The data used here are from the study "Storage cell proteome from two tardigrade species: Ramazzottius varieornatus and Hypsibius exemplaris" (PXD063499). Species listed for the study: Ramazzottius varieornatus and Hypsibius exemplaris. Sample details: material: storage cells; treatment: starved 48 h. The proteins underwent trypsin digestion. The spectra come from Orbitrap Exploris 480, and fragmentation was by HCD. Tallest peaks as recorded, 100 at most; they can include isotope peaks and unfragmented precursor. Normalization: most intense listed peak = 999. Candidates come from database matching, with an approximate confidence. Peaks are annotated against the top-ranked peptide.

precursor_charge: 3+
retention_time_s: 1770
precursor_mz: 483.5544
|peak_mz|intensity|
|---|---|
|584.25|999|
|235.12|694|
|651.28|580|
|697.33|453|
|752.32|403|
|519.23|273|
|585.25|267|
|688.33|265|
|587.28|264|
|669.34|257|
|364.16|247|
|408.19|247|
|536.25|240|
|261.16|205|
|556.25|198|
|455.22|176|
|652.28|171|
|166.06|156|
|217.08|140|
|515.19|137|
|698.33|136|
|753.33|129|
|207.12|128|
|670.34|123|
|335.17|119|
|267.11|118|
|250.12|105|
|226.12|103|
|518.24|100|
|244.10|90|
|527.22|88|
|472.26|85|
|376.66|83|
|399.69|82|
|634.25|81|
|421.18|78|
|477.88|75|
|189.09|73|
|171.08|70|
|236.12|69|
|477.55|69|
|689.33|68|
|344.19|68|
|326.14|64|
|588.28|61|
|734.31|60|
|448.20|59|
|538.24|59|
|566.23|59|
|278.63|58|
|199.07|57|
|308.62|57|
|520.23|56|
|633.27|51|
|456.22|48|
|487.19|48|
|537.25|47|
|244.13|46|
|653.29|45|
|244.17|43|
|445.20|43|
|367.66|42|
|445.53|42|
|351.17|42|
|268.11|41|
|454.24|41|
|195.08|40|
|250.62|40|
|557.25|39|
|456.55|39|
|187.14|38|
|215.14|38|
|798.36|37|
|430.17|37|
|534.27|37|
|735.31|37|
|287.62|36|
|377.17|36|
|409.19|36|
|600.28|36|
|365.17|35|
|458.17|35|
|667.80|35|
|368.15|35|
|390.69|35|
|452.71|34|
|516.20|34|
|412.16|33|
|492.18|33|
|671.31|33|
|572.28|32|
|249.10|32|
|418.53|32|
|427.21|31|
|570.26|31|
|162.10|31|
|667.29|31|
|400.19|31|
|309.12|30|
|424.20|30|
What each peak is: y2 +NK 261.16; y3 +M(+15.99) 408.19; y4 +Q 536.25; y5 +D 651.28; y5^2+ 326.14; y6 +T 752.32; y6^2+ 376.66; b2 +PH 235.12; b3 +E 364.16; b4 +Y 527.22; b5 +G 584.25; b6 +L 697.33; b7^2+ +T 399.69; y2-NH3 244.13; y3-CH4SO 344.19; y4-H2O 518.24; y4-NH3 519.23; y5-CH4SO 587.28; y5-H2O 633.27; y5-NH3 634.25; y6-CH4SO 688.33; y6-H2O 734.31; y6-H2O^2+ 367.66; y6-NH3^2+ 368.15; y7-H2O^2+ 424.20; y8-H2O^2+ 452.71; y11-H2O^2+ 667.29; b5-H2O 566.23; b7-H2O^2+ 390.69; b8-H2O^2+ 448.20; a2 207.12; a5 556.25; a6 669.34; prec-H2O^3+ 477.55; int LT-CO 187.14; int TD-CO 189.09; int TD-H2O 199.07; int LT 215.14; int TD 217.08; int DQ 244.10; int HE-H2O 249.10; int HE 267.11; int HEY 430.17; int HEYG 487.19; int TDQM(+15.99) 492.18; b2 isotope 236.12; int HE isotope 268.11; b3 isotope 365.17; y3 isotope 409.19; prec-H2O^3+ isotope 477.88; y4-NH3 isotope 520.23; y4 isotope 537.25; a5 isotope 557.25; b5 isotope 585.25; y5-CH4SO isotope 588.28; y5 isotope 652.28; y5 2nd isotope 653.29; y11-H2O^2+ isotope 667.80; a6 isotope 670.34; y6-CH4SO isotope 689.33; b6 isotope 698.33; y6 isotope 753.33
Best hit: PHEYGLTDQM(+15.99)NK [99%]
Modified residues: oxidation on M10; Monoisotopic mass: 1447.6402 Da; Explained intensity: 80%; Bonds covered: 9 of 11; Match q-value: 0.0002; Protein match: Calponin-homology (CH) domain-containing protein (RvY_07563, A0A1D1VC31); Location: 2-13